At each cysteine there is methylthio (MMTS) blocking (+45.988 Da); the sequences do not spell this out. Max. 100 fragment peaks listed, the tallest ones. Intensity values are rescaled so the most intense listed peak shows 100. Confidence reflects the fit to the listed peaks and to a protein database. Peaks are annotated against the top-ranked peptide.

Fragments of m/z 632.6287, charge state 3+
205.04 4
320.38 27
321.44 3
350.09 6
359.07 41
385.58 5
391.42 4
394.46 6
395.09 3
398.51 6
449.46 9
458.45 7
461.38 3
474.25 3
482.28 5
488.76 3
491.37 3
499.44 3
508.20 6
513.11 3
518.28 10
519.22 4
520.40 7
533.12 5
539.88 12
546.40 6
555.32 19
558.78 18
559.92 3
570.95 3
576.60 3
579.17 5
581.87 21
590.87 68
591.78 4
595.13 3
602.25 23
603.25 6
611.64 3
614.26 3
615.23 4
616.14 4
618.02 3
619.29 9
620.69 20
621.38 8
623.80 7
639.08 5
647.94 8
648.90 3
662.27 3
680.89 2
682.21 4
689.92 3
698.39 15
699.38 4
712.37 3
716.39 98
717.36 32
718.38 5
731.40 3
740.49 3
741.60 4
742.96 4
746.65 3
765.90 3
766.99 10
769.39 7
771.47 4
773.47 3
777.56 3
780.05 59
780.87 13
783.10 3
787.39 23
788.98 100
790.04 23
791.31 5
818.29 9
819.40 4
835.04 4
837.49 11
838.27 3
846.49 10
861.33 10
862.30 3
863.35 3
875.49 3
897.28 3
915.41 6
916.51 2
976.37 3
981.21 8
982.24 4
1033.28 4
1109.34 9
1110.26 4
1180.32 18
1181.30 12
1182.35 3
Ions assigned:
* 518.28 = y6
* 619.29 = y7
* 716.39 = y8
* 787.39 = y9
* 915.41 = y10
* 539.88 = y11^2+
* 647.94 = y13^2+
* 740.49 = y15^2+
* 788.98 = y16^2+
* 846.49 = y17^2+
* 205.04 = b2
* 474.25 = b5
* 602.25 = b6
* 818.29 = b8
* 1109.34 = b10
* 555.32 = b10^2+
* 698.39 = y8-H2O
* 449.46 = y10-H2O^2+
* 780.05 = y16-H2O^2+
* 837.49 = y17-H2O^2+
* 359.07 = y8^2+ or b7^2+
* 519.22 = y6 isotope
* 603.25 = b6 isotope
* 819.40 = b8 isotope
* 916.51 = y10 isotope
* 1110.26 = b10 isotope
Putative IDs:
  GFDPGQDTYQAPTGGASVK - 0.99
Monoisotopic mass: 1894.8697 Da; Matched intensity: 49%; Backbone bonds with an ion: 11 of 18; Precursor neutral mass: 1894.864 Da; Order not fixed by the main ion series: G1-F2, D7-T8, G14-K19

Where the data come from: organism=Bemisia tabaci. Sample details: material: whole adult insects; medium: cotton seedlings. Digestion: trypsin. Note that the instrument was LTQ Orbitrap Velos. The fragment scans are low resolution (about ±0.5 m/z).